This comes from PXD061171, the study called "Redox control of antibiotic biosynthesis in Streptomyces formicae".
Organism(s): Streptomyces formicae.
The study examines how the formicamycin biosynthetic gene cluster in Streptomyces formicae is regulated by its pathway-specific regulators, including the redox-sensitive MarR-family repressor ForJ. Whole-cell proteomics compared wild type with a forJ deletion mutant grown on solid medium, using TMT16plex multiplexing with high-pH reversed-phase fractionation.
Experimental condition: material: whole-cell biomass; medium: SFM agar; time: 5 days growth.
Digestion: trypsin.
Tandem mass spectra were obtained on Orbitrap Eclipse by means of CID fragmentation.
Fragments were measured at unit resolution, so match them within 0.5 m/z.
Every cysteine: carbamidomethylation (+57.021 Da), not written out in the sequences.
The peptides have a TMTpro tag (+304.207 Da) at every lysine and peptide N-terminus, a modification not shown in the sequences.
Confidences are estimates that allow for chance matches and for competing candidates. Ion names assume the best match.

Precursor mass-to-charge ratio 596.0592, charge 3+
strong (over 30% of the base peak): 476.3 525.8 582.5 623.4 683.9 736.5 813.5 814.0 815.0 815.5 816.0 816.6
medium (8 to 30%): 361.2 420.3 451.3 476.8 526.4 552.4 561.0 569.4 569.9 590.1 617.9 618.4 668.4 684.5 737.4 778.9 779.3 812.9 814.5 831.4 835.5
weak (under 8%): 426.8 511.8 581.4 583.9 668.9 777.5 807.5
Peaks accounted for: 451.3 [y1], 552.4 [y2], 623.4 [y3], 736.5 [y4], 683.9 [y7^2], 420.3 [b1], 426.8 [b2^2], 476.3 [b3^2], 525.8 [b4^2], 582.5 [b5^2], 617.9 [b6^2], 668.4 [b7^2], 835.5 [y5 or b2-17], 590.1 [p-18^3], 737.4 [y4 iso1]
Assignment: DKVVLATK
Reliability: 99%
Mods: only the fixed ones
Formula: C63[13C]21H147N13[15N]6O21
Theoretical neutral mass: 1785.1546 Da
Precursor error: +0.7 ppm
Backbone bonds with an ion: 7 of 7
Observed mass: 1785.156 Da